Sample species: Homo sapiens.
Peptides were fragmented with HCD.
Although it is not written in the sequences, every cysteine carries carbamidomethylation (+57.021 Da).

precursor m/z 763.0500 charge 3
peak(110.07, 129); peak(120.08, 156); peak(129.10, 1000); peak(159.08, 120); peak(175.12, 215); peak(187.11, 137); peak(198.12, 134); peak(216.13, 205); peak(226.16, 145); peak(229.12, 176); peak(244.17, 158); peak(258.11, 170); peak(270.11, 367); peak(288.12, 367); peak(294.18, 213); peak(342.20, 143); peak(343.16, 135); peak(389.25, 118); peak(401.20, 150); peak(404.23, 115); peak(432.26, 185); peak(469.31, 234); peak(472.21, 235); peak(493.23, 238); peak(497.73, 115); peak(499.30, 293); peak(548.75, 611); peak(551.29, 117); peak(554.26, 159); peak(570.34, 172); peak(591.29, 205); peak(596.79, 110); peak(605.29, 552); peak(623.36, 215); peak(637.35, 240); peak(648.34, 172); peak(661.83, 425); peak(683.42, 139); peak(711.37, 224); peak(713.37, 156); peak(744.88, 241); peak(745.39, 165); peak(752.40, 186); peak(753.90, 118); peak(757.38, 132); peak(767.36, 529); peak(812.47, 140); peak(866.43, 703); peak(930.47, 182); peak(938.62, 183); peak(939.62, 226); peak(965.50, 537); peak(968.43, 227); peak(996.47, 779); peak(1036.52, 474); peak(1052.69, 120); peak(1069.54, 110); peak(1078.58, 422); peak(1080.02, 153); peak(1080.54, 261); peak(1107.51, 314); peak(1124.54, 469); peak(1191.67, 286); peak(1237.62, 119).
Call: KSPDMQGSHQLLVVSEEQFK, probability 90%
Calculated mass: 2286.1314 Da | Precursor mass error: -1.4 ppm | Share of listed intensity explained: 48% | Protein: LLGL scribble cell polarity complex component 2 (LLGL2, Q6P1M3) | Observed mass: 2286.128 Da
Assignments: y1-H2O (129.10), y7 (866.43), b10(2+) (548.75), b11(2+) (605.29), y8 (965.50), y6 (767.36), y18(2+) (1036.52), b12(2+) (661.83), y9 (1078.58), y10 (1191.67), b9 (968.43), b13(2+) (711.37), y2 (294.18), b2 (216.13), y16(2+) (930.47), int. EQ (258.11), immonium F (120.08), y19(2+) (1080.02), int. VS (187.11), b2-H2O (198.12), p-NH3(3+) (757.38), immonium H (110.07), y4 (551.29), y3-H2O (404.23)